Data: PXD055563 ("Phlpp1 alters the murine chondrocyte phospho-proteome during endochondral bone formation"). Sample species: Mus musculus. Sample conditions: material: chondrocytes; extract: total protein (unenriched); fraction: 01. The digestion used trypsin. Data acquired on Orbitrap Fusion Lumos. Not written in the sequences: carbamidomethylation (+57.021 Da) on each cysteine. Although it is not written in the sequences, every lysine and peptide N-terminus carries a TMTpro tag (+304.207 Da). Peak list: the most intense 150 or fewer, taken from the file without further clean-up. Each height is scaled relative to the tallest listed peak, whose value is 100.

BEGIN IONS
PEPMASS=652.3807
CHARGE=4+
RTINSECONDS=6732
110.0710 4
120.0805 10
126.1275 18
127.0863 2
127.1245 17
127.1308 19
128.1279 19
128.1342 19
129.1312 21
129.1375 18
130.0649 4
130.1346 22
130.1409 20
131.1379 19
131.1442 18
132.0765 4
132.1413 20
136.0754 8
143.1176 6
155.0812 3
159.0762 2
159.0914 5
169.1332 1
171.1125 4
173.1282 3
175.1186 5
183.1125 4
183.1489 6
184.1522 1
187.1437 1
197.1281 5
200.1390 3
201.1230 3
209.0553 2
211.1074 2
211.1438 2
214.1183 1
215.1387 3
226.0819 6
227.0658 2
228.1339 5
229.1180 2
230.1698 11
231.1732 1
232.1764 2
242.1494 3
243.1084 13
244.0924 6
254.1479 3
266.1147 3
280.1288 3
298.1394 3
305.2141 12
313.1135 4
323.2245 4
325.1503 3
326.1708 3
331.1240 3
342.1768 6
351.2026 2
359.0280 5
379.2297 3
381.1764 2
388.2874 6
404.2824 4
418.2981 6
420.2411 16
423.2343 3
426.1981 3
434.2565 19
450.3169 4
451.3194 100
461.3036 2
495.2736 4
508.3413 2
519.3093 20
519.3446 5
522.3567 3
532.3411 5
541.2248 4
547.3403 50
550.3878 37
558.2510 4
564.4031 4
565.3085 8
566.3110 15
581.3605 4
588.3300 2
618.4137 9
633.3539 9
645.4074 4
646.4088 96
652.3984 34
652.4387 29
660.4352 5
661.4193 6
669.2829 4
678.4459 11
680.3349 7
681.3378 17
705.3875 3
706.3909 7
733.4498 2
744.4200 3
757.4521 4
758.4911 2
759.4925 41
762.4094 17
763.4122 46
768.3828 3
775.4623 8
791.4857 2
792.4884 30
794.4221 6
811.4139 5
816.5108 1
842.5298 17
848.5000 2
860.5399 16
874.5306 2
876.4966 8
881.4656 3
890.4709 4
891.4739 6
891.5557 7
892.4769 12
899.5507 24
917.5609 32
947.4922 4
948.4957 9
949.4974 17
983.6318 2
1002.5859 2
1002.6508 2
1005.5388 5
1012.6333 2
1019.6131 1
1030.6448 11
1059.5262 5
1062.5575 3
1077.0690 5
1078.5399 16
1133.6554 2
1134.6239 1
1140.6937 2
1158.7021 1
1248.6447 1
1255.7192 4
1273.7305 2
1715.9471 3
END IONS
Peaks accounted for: 451.32 y1; 550.39 y2; 678.45 y3; 792.49 y4; 891.56 y5; 1019.61 y6; 1133.66 y7; 434.26 b1; 547.34 b2; 646.41 b3; 759.49 b4; 860.54 b5; 917.56 b6; 1030.64 b7; 1158.70 b8; 1273.73 b9; 1715.95 b13; 660.44 y3-H2O; 661.42 y3-NH3; 775.46 y4-NH3; 874.53 y5-NH3; 1002.59 y6-NH3; 842.53 b5-H2O; 899.55 b6-H2O; 1012.63 b7-H2O; 1140.69 b8-H2O; 1255.72 b9-H2O; 519.34 a2; 618.41 a3; 1002.65 a7; 143.12 GL-CO internal; 159.08 TG internal; 171.11 GL internal; 173.13 SL-CO internal; 183.11 SL-H2O internal; 187.14 LT-CO internal; 197.13 LT-H2O internal; 200.14 LN-CO internal; 201.12 SL internal; 214.12 VN internal; 215.14 LT internal; 228.13 LN internal; 242.15 LQ internal; 243.11 NQ internal; 244.09 QD internal; 313.11 QDS-H2O internal; 331.12 QDS internal; 342.18 NQV internal; 305.21 whole tag; 126.13 reporter ion; 127.12 reporter ion; 127.13 reporter ion; 128.13 reporter ion; 128.13 reporter ion; 129.13 reporter ion; 129.14 reporter ion; 130.13 reporter ion; 130.14 reporter ion; 131.14 reporter ion; 131.14 reporter ion; 132.14 reporter ion
Candidates, best first:
- ELVLTGLQDSLNQVNQVK (prob. 0.99)
Modified residues: only the fixed ones
Precursor mass error: +0.0 ppm
Explained intensity: 61%
Backbone bonds with an ion: 16 of 17
Measured neutral mass: 2605.494 Da
Order taken from the database: S10-L11